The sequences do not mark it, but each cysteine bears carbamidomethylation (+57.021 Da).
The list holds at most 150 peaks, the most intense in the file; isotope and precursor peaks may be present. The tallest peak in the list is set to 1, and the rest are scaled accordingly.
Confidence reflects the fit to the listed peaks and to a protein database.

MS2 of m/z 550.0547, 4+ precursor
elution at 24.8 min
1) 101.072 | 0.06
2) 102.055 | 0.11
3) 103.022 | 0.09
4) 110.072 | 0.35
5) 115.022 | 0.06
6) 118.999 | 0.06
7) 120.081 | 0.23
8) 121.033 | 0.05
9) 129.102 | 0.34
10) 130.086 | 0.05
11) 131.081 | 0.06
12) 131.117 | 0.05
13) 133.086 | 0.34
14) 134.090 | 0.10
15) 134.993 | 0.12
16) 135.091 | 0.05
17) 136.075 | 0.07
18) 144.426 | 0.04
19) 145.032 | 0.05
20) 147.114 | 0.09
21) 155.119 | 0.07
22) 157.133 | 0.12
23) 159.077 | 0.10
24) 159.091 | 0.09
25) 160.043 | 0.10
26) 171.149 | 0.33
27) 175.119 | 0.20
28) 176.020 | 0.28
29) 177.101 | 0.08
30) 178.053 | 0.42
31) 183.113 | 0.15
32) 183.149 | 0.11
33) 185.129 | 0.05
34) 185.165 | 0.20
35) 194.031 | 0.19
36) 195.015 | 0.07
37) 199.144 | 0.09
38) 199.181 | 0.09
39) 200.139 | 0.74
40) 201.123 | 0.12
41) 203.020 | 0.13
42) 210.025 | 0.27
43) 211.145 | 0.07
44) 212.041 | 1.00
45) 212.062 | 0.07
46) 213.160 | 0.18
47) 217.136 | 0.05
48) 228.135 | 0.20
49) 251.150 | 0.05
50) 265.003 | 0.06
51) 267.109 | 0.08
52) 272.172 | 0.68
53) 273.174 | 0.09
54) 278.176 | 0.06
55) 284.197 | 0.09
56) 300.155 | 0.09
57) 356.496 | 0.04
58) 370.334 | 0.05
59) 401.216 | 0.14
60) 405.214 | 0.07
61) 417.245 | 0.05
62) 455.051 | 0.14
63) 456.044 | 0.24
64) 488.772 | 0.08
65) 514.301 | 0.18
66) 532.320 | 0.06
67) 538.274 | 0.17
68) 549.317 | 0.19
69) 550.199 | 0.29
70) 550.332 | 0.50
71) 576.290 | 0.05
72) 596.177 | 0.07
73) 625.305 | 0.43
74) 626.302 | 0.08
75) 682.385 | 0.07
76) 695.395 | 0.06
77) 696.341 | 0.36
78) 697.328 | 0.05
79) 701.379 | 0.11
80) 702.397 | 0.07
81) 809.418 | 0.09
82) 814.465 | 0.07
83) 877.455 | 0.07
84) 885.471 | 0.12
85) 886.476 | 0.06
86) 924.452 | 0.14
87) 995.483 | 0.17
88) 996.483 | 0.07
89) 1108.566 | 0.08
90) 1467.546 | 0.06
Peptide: NLLNRHEVILADIASHEPR (0.99)
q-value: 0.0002
Protein: Spectrin alpha chain, erythrocytic 1 (Spta1, P08032)
Protein positions: 828-846
Taxon: Mus musculus
Measured neutral mass: 2196.190 Da
Ions assigned:
| m/z | ion |
|---|---|
| 102.06 | immonium E |
| 110.07 | immonium H |
| 175.12 | y1+ |
| 200.14 | a2+ |
| 228.14 | b2+ |
| 272.17 | y2+ |
| 273.17 | y2+ isotope |
| 300.16 | LAD internal |
| 401.22 | y3+ |
| 405.21 | y7++ |
| 488.77 | b8++ |
| 538.27 | y4+ |
| 625.31 | y5+ |
| 696.34 | y6+ |
| 809.42 | y7+ |
| 877.46 | b7+ |
| 924.45 | y8+ |
| 995.48 | y9+ |
| 996.48 | y9+ isotope |
| 1108.57 | y10+ |

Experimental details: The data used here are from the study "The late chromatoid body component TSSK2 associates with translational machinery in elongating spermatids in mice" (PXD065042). The sample comes from Mus musculus. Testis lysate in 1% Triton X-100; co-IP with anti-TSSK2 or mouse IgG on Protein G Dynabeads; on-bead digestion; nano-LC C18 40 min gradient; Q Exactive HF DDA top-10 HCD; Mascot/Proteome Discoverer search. Recorded for this sample: strain: C57BL/6; material: testis lysate; treatment: anti-TSSK2 immunoprecipitation; extract: co-immunoprecipitation on Protein G beads. Digest: trypsin. How were the spectra acquired? On Q Exactive HF, using HCD.